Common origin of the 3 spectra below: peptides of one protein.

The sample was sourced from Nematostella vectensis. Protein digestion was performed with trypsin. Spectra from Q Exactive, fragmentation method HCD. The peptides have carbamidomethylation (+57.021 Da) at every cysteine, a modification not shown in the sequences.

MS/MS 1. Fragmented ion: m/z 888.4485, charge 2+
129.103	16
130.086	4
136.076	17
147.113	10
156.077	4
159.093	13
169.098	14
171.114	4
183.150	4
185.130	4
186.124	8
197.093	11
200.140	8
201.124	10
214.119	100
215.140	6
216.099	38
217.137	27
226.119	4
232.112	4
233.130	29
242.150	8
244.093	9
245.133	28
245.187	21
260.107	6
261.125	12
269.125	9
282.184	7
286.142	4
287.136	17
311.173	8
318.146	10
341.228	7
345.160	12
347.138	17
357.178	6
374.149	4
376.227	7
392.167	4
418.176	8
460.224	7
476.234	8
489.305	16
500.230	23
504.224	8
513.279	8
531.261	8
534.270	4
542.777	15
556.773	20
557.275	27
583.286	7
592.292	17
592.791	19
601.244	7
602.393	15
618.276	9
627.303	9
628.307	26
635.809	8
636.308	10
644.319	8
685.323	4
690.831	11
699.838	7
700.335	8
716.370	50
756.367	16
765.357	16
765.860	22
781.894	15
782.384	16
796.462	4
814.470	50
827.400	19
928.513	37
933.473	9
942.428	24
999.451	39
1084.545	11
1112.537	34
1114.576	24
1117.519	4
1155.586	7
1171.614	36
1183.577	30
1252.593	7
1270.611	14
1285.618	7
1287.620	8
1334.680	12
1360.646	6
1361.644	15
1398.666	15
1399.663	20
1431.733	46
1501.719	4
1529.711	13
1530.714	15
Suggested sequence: VNMPYGWNPDIGTLAK (prob. 0.99)
Peak assignments:
y1-H2O+	129.103
y1-NH3+	130.086
Imm-Y	136.076
y1+	147.113
Imm-W	159.093
a2+	186.124
b2-NH3+	197.093
y2-H2O+	200.140
y2-NH3+	201.124
b2+	214.119
int. DIG	286.142
int. PYG	318.146
b3+	345.160
int. MPY	392.167
y5+	489.305
int. PYGW	504.224
y6+	602.393
y13++	716.370
y14++	781.894
y8-H2O+	796.462
y8+	814.470
y9+	928.513
y11+	1171.614
y12+	1334.680
y13+	1431.733

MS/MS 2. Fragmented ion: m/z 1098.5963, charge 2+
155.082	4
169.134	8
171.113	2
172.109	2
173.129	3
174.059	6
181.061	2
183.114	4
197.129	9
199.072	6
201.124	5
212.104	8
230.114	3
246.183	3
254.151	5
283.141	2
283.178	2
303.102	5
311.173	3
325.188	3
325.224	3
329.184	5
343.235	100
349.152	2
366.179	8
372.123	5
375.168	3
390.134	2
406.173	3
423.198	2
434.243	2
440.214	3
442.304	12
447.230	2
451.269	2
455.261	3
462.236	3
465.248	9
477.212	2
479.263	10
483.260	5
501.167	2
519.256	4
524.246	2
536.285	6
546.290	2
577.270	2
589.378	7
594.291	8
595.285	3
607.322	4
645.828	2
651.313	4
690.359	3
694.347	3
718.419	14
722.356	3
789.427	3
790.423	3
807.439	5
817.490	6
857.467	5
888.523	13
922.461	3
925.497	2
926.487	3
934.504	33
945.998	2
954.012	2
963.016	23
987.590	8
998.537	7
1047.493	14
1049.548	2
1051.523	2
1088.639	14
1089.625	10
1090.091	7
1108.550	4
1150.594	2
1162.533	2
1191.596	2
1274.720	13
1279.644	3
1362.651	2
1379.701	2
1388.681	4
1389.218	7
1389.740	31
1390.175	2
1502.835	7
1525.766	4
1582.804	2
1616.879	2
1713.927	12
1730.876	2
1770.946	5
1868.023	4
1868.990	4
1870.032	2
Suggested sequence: VTAGPGPNIDWTVAVEFVPVK (prob. 0.99)
Peak assignments:
int. GP	155.082
int. VP-CO	169.134
int. VA	171.113
a2+	173.129
b2-H2O+	183.114
int. VP	197.129
b2+	201.124
int. PN	212.104
int. TAG	230.114
y2+	246.183
b3-H2O+	254.151
int. AGPG	283.141
b4-H2O+	311.173
int. PNI	325.188
y3-H2O+	325.224
b4+	329.184
y3+	343.235
int. PGPN	366.179
int. PNID	440.214
y4+	442.304
a6+	455.261
b6-H2O+	465.248
int. PGPNI	479.263
b6+	483.260
y5+	589.378
int. PGPNID	594.291
b8+	694.347
y6+	718.419
b9-H2O+	789.427
b9-H2O+ iso1	790.423
b9+	807.439
y7+	817.490
y15++	857.467
y8+	888.523
b10+	922.461
y17-H2O++	925.497
y17++	934.504
y18-H2O++	954.012
y18++	963.016
y9+	987.590
y19++	998.537
y10+	1088.639
prec-NH3++	1090.091
b11+	1108.550
b12-H2O+	1191.596
y11+	1274.720
b14+	1379.701
y12+	1389.740
y13+	1502.835
y14+	1616.879
y15+	1713.927
y16+	1770.946
y17+	1868.023

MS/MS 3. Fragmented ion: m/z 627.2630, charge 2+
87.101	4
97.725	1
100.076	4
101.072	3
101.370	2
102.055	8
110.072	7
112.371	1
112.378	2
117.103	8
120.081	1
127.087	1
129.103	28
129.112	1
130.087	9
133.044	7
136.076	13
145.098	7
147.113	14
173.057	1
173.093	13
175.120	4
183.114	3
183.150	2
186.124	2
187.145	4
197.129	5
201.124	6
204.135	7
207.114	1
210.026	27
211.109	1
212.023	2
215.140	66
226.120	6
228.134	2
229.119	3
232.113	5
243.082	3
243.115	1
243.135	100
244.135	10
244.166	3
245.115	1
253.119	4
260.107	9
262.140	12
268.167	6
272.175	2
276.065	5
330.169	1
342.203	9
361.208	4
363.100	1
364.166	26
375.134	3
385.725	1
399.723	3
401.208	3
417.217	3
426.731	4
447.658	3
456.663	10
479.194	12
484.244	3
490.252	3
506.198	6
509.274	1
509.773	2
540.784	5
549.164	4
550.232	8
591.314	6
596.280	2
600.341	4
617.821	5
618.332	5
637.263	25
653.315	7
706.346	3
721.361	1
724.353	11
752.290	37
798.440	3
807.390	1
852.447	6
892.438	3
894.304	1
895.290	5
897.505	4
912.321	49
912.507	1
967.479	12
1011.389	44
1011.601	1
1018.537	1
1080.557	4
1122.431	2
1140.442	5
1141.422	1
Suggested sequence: LEVCDSADCGK (prob. 0.99)
Peak assignments:
Imm-E	102.055
y1-H2O+	129.103
y1-NH3+	130.087
Imm-C(cam)	133.044
y1+	147.113
y2-H2O+	186.124
int. EV-CO	201.124
y2+	204.135
int. EV-H2O	211.109
a2+	215.140
int. EV	229.119
int. VC-CO	232.113
b2+	243.135
int. VC	260.107
int. CD	276.065
b3+	342.203
int. CDS	363.100
y3+	364.166
int. VCD	375.134
y8-H2O++	447.658
y8++	456.663
y4+	479.194
y9++	506.198
y5+	550.232
y6+	637.263
y7+	752.290
y8-H2O+	894.304
y8-NH3+	895.290
y8+	912.321
y9+	1011.389
y10-H2O+	1122.431
y10+	1140.442

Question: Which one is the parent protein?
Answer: Uncharacterized protein (NEMVEDRAFT_v1g244012, A7SAP7).

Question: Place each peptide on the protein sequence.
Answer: VNMPYGWNPDIGTLAK (71-86), LEVCDSADCGK (87-97), VTAGPGPNIDWTVAVEFVPVK (129-149).

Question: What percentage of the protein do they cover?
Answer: The peptides cover 48 of the 299 residues, i.e. 16%.